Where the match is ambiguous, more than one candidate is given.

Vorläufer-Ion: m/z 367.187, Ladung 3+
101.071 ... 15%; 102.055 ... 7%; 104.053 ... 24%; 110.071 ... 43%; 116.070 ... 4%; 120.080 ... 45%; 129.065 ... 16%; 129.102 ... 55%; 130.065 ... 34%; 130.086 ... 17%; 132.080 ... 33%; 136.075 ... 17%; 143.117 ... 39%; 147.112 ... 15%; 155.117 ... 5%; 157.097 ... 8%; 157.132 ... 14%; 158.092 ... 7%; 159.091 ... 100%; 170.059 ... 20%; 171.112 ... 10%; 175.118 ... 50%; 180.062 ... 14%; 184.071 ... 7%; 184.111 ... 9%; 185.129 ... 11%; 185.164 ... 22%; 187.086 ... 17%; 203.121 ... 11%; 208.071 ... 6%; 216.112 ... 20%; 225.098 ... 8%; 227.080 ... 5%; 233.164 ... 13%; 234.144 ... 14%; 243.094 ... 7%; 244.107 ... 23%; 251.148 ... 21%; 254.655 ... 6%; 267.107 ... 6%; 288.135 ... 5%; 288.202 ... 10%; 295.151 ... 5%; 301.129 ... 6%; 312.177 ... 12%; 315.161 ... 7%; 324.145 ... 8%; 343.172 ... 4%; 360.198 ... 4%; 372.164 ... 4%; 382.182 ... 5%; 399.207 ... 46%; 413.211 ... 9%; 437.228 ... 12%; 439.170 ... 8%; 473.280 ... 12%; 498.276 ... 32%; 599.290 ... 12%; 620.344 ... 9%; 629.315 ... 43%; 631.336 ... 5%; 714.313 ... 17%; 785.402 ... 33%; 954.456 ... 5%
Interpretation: AGWGVMVSHR
ID confidence: 99%
Runners-up: nothing close
PTMs: none | Bonds covered: 8 of 9 | Order not shown by the fragments: A1-G2
Peaks accounted for:
- 175.118: y1
- 312.177: y2
- 399.207: y3
- 498.276: y4
- 629.315: y5
- 315.161: y5++
- 785.402: y7
- 129.065: b2
- 372.164: b4
- 158.092: y1-NH3
- 295.151: y2-NH3
- 382.182: y3-NH3
- 954.456: y8-NH3
- 101.071: a2
- 129.102: int(GV-CO)
- 157.097: int(GV)
- 216.112: int(GW-CO)
- 225.098: int(SH)
- 244.107: int(GW)
- 288.135: int(GVM)
- 301.129: int(GWG)
- 343.172: int(WGV)
- 104.053: immonium M
- 110.071: immonium H
- 159.091: immonium W

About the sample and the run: The origin of the sample is Saccharomycopsis capsularis. The study asks whether the conserved tRNA-Leu(CAG) gene in Saccharomycopsis yeasts causes CUG codons to be translated as leucine, particularly during sporulation. This dataset profiles the proteome of vegetatively grown S. capsularis CBS7262. One sample was analysed as a fractionated digest and as a whole cell lysate, to check CUG codon translation by mass spectrometry. Sample details: strain: CBS7262; material: cells; time: vegetative growth, 3 days; medium: YPD agar. Proteins were proteolysed with trypsin. The measurements were made on Q Exactive. Fragments with a clear isotope pattern were recalculated as singly charged ions.